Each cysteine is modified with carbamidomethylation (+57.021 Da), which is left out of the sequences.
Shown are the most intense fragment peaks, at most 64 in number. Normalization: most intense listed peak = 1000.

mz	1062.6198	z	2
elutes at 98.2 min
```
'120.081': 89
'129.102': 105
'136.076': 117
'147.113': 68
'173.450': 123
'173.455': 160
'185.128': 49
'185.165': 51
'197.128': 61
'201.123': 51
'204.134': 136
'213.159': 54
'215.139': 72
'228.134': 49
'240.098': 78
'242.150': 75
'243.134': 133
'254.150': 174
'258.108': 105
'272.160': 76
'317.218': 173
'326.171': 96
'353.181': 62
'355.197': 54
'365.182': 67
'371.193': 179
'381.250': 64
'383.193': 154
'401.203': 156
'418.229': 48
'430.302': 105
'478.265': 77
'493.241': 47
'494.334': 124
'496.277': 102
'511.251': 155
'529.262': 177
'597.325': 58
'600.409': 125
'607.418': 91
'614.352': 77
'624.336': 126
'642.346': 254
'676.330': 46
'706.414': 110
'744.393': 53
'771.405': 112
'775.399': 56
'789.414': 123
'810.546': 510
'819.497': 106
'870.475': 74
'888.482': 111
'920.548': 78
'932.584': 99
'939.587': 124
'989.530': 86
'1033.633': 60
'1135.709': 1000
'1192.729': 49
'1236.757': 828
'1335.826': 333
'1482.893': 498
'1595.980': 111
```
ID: GTLEQIFVTPVEPLGLILGK
Confidence in the match: confident, 99%
Chemical formula: C100H166N22O28
Error: +0.4 ppm
Share of listed intensity explained: 81%
Bond coverage: 14 of 19
Protein match: ABC transporter, ATP-binding subunit, PltJ-like (SMUL_1322, A0AA86AN99)
Order not fixed by the main ion series: G1-L3, P10-V11, P13-L14, G15-L16
Matched peaks: y1 = 147.11; y2 = 204.13; y3 = 317.22; y4 = 430.30; y6 = 600.41; y8 = 810.55; y9 = 939.59; y11 = 1135.71; y12 = 1236.76; y13 = 1335.83; y14 = 1482.89; y15 = 1595.98; b3 = 272.16; b4 = 401.20; b5 = 529.26; b6 = 642.35; b7 = 789.41; b8 = 888.48; b9 = 989.53; y1-H2O = 129.10; b3-H2O = 254.15; b4-H2O = 383.19; b5-H2O = 511.25; b6-H2O = 624.34; b7-H2O = 771.41; b8-H2O = 870.48; a6 = 614.35; internal PV = 197.13; internal VT = 201.12; internal TL = 215.14; internal EQ-H2O = 240.10; internal QI = 242.15; internal LE = 243.13; internal EQ = 258.11; internal PVE = 326.17; internal LEQ-H2O = 353.18; internal LEQ = 371.19; internal PLGL = 381.25; internal PLGLI = 494.33; internal PLGLIL = 607.42; immonium F = 120.08

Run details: Organisms in this study: Sulfurospirillum multivorans and Sulfurospirillum cavolei NBRC 109482. Proteomics of Sulfurospirillum multivorans and Sulfurospirillum cavolei to study fermentative hydrogen production. Cells were grown on pyruvate alone (fermentation) or pyruvate with fumarate as electron acceptor (respiration), and their proteomes were compared to identify the hydrogenase and enzymes involved in fermentation. Cells lysed by bead mill; crude extract run briefly into SDS gel, band excised, reduced, alkylated, trypsin digested, ZipTip desalted; nano-LC C18 90 min gradient, Orbitrap Fusion DDA with HCD. Conditions of this sample: material: cells; extract: crude extract, short SDS gel cleanup. Digestion protease: trypsin. The peptide ions were fragmented by HCD; the mass spectrometer was Orbitrap Fusion.